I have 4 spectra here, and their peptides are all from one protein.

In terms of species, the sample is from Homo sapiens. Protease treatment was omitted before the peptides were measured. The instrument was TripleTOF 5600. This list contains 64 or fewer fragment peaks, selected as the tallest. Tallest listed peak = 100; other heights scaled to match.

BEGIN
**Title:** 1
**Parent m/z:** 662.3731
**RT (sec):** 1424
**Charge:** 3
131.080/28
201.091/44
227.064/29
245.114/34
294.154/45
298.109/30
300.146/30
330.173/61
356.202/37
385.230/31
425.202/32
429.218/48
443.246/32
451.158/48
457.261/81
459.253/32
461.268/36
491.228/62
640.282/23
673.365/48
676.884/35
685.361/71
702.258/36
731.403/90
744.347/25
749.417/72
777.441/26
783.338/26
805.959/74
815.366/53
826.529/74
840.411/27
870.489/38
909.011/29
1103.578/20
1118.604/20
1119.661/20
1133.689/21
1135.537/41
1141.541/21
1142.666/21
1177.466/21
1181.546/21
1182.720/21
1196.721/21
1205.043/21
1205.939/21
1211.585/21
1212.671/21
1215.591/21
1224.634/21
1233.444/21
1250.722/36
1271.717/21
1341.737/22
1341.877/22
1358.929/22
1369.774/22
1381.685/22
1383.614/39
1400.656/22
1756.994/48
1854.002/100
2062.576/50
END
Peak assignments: b3+ +RLD at 385.230, b7+ at 826.529, b10+ +TSQ at 1142.666, b12+ +NL at 1369.774, b13++ +Q at 749.417, b14++ +L at 805.959, b15++ +E at 870.489, b16+ +N at 1854.002, y10-H2O+ at 1141.541, y12-H2O+ at 1341.737, b12-NH3++ at 676.884
Top candidate: RLDKLTVTSQNLQLENL
Conf.: 99%
Other contenders: none

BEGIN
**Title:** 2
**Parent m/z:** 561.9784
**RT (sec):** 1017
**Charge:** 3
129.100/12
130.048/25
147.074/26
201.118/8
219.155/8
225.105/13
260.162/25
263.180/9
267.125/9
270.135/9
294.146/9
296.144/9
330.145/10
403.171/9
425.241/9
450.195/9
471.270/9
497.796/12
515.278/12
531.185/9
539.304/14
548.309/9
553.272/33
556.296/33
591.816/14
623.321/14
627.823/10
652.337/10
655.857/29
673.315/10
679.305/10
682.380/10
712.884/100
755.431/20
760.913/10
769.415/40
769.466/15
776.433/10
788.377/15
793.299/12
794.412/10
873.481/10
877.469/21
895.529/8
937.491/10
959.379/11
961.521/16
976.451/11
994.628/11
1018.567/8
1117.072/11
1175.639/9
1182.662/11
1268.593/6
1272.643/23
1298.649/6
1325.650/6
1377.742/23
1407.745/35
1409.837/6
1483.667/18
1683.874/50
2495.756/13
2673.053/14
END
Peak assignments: y1+ +Q at 147.074, y2+ +L at 260.162, b5+ at 553.272, b8+ +KLT at 895.529, b9++ +V at 497.796, b10++ +T at 548.309, b11+ +S at 1182.662, b11++ at 591.816, b12++ +Q at 655.857, b13++ +N at 712.884, b14++ +L at 769.415, y1-NH3+ at 130.048, y6-NH3+ at 673.315, b7-H2O+ at 776.433, b8-H2O+ at 877.469, b10-H2O++ at 539.304, b13-NH3+ at 1407.745, b14-NH3++ at 760.913, parent-NH3+++ at 556.296, internal-SQN at 330.145
Top candidate: (-17.03)-QGRLDKLTVTSQNLQ
Conf.: 99%
Other contenders: none

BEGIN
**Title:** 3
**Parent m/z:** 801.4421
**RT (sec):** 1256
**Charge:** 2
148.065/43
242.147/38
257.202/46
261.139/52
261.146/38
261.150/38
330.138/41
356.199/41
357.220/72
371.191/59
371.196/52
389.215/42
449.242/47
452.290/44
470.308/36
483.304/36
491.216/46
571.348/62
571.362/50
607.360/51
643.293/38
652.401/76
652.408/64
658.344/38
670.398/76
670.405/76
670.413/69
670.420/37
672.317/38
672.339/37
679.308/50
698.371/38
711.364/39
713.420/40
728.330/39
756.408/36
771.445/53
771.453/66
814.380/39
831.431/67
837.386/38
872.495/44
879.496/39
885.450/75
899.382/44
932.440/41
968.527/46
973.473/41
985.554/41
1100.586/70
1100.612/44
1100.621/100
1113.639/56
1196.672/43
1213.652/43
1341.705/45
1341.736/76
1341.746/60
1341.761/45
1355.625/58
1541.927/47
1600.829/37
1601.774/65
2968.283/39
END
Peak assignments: y1+ +E at 148.065, y2+ +L at 261.146, y3+ +Q at 389.215, y7+ at 831.431, y8+ +T at 932.440, b3+ +LDK at 357.220, b4+ +L at 470.308, b5+ +T at 571.348, b6+ +V at 670.413, b7+ +T at 771.453, b10+ +SQN at 1100.586, b11+ +L at 1213.652, b11++ at 607.360, b12+ +Q at 1341.736, y3-H2O+ at 371.191, y7-NH3+ at 814.380, b4-H2O+ at 452.290, b6-H2O+ at 652.401, b9-H2O+ at 968.527, b11-NH3+ at 1196.672, internal-SQN at 330.138, internal-QNL at 356.199
Top candidate: LDKLTVTSQNLQLE
Conf.: 99%
Other contenders: none

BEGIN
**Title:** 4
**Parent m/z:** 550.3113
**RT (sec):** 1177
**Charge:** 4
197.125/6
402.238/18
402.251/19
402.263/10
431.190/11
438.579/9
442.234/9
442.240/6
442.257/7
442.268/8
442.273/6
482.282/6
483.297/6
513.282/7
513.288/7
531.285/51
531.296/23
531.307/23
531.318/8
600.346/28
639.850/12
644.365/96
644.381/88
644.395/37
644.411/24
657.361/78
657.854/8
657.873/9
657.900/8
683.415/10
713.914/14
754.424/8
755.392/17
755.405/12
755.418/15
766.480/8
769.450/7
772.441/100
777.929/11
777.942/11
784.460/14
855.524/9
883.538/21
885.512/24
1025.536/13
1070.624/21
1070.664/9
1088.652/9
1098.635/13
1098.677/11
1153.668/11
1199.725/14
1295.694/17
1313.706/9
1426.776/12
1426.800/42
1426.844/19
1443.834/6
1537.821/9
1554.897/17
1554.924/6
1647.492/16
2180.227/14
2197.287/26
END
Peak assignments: y3+ +NLR at 402.251, y4+ +E at 531.285, y5+ +L at 644.365, y6+ +Q at 772.441, y7+ +L at 885.512, b4+ at 442.240, b6+ +KL at 683.415, b7+ +T at 784.460, b8+ +V at 883.538, b8++ at 442.273, b11++ +TSQ at 600.346, b12+ +N at 1313.706, b12++ at 657.361, b12+++ at 438.579, b13+ +L at 1426.800, b13++ at 713.914, b14+ +Q at 1554.897, b14++ at 777.929, y4-H2O+ at 513.282, y6-H2O+ at 754.424, y6-NH3+ at 755.405, b7-H2O+ at 766.480, b12-H2O+ at 1295.694, b14-NH3+ at 1537.821, internal-TSQN at 431.190, b12++ 13C at 657.854, b12++ 13C at 657.873
Top candidate: GRLDKLTVTSQNLQLENLR
Conf.: 99%
Other contenders: none

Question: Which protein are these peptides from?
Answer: HLA class II histocompatibility antigen gamma chain (CD74, P04233).

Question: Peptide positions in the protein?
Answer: QGRLDKLTVTSQNLQ (75-89), GRLDKLTVTSQNLQLENLR (76-94), RLDKLTVTSQNLQLENL (77-93), LDKLTVTSQNLQLE (78-91).

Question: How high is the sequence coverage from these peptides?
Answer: The sequence coverage is 20 of 296 residues, equal to 7%.